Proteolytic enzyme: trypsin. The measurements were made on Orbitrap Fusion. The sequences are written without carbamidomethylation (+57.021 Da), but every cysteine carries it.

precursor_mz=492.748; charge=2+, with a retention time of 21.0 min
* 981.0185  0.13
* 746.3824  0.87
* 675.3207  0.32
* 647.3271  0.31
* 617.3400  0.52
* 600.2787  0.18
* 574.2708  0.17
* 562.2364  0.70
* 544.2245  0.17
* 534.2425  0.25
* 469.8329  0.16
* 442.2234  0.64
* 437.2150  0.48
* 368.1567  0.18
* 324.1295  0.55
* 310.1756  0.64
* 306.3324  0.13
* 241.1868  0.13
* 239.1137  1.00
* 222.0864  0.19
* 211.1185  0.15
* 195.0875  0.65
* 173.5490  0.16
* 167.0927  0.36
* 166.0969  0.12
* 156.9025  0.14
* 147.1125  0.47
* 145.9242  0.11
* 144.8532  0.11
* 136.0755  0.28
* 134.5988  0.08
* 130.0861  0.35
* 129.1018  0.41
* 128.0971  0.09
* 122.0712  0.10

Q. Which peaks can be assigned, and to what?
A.
y1 +K 147.1125
y2 +Y 310.1756
y5 +GHL 617.3400
y6 +E 746.3824
y7++ +H 442.2234
b2 +TH 239.1137
b3 +E 368.1567
b5 +GH 562.2364
b6 +L 675.3207
y1-H2O 129.1018
y1-NH3 130.0861
b5-H2O 544.2245
a2 211.1185
a5 534.2425
a6 647.3271
int(GH-CO) 167.0927
int(GH) 195.0875
int(HEG) 324.1295
int(EGHL) 437.2150
immonium Y 136.0755

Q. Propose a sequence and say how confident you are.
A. THEGHLYK
How sure: very strong, 99%